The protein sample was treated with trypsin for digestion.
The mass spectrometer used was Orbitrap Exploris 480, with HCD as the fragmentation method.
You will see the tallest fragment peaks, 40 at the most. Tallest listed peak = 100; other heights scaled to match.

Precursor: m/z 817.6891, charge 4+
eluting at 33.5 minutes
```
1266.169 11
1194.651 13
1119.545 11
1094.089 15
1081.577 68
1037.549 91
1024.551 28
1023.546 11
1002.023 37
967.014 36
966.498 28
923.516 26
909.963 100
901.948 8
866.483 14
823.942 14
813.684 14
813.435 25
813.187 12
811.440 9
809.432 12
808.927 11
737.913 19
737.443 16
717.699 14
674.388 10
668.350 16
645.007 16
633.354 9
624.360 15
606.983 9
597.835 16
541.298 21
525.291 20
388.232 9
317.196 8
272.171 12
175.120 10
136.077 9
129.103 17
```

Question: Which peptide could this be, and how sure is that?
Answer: RVLPDRVVFTYQGDGDLAAIGTGEIVHAAAR, probability 0.99

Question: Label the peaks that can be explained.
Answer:
909.963 → b16++
1037.549 → b19++
1081.577 → y11
1002.023 → b18++
966.498 → b17++
1024.551 → y10
923.516 → y9
813.435 → precursor-NH3++++
541.298 → y11++
525.291 → y5
737.913 → b12++
737.443 → b6
597.835 → y12++
668.350 → b18+++
624.360 → y6
1094.089 → b20++
823.942 → b14++
866.483 → y8
813.684 → precursor-NH3++++ 13C
1194.651 → y12
813.187 → precursor-H2O++++
1266.169 → b24++
175.120 → y1
606.983 → b16+++
388.232 → y4
136.077 → imm Y
811.440 → y17++
633.354 → y13++
317.196 → y3

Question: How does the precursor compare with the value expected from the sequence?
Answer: Referenced to the computed m/z of 817.6863, the error is +3.5 ppm.

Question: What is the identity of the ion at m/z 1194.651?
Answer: The peak at m/z 1194.651 is y12: the last 12 residues (IGTGEIVHAAAR), charge 1+.

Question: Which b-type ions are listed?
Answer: b6, b12, b14, b16, b17, b18, b19, b20 and b24.

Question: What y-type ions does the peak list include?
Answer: y1, y3, y4, y5, y6, y8, y9, y10, y11, y12, y13 and y17.